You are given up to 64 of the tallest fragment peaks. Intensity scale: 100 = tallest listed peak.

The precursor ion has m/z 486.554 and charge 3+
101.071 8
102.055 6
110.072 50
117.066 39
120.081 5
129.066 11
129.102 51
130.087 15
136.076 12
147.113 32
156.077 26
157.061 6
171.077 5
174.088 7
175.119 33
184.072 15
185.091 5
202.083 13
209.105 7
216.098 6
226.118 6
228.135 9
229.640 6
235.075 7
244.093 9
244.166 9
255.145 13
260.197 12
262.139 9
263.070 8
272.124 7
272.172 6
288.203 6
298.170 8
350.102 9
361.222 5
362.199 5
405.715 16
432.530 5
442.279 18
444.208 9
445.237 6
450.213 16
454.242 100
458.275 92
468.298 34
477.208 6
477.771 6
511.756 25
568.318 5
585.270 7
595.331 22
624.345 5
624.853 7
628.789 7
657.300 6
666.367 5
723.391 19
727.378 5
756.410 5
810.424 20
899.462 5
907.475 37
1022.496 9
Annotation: {"175.119": "y1", "361.222": "y3", "458.275": "y4", "229.640": "y4++", "595.331": "y5", "298.170": "y5++", "666.367": "y6", "723.391": "y7", "362.199": "y7++", "810.424": "y8", "405.715": "y8++", "907.475": "y9", "454.242": "y9++", "1022.496": "y10", "511.756": "y10++", "585.270": "y11++", "628.789": "y12++", "657.300": "y13++", "202.083": "b2", "445.237": "y9-H2O++", "184.072": "b2-H2O", "117.066": "a1", "174.088": "a2", "101.071": "int(GA-CO)", "129.066": "int(GA)", "185.091": "int(PS)", "209.105": "int(AH)", "216.098": "int(SGA)", "235.075": "int(SM[Oxidation])", "263.070": "int(M[Oxidation]D)", "350.102": "int(SM[Oxidation]D)", "450.213": "int(PSGAH)", "110.072": "imm. H"}
Best hit: [Carbamidomethyl]-SGSM[Oxidation]DPSGAHPSVR (0.85)
Elemental formula: C57H92N20O23S | Matched intensity: 64% | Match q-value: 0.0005 | Protein match: KH domain-containing, RNA-binding, signal transduction-associated protein 1 (KHDRBS1, Q07666) | Position in protein: 18-31 | Taxon: Homo sapiens | Precursor neutral mass: 1456.640 Da | Residues the ladder does not order: S12-V13

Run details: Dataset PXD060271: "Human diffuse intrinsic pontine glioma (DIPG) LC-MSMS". Taxon: Homo sapiens. Protein digestion was performed with trypsin. Run on Q Exactive HF, fragmented with HCD.